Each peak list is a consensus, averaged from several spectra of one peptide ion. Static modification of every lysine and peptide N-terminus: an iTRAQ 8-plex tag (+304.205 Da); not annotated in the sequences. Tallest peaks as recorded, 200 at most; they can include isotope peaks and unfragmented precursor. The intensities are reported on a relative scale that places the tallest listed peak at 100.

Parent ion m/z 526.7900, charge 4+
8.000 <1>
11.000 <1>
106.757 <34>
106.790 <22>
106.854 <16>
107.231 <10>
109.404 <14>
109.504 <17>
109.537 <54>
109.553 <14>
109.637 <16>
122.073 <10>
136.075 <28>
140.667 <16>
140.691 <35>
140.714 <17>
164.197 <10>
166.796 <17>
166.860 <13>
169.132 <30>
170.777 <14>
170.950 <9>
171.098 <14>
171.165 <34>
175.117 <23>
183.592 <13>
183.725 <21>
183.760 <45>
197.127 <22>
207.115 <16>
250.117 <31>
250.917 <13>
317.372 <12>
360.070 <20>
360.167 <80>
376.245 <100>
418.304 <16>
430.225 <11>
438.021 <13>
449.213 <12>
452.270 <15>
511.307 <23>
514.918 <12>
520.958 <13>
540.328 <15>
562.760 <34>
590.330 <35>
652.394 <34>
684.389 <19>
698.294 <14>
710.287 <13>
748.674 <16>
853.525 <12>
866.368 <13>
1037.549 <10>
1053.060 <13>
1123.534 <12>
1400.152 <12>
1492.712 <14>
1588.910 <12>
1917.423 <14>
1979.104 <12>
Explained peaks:
| m/z | ion |
|---|---|
| 175.117 | y1 +R |
| 590.330 | y5 |
| 376.245 | b1 +A |
| 652.394 | b3 +YL |
| 511.307 | a2 |
| 136.075 | Imm-Y |
Sequence: AYLPVVESFGFSSQLR, probable, 90%
Mods: only the fixed ones
Molecular formula: C91[13C]7H150N23[15N]O27
Monoisotopic mass: 2103.1307 Da
Protein: Elongation factor 2 (LOS1, Q9ASR1)
Order taken from the database: Y2-L3, P4-F11, S12-L15

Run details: The sample was sourced from Arabidopsis thaliana. The technique used to fragment the peptides was HCD.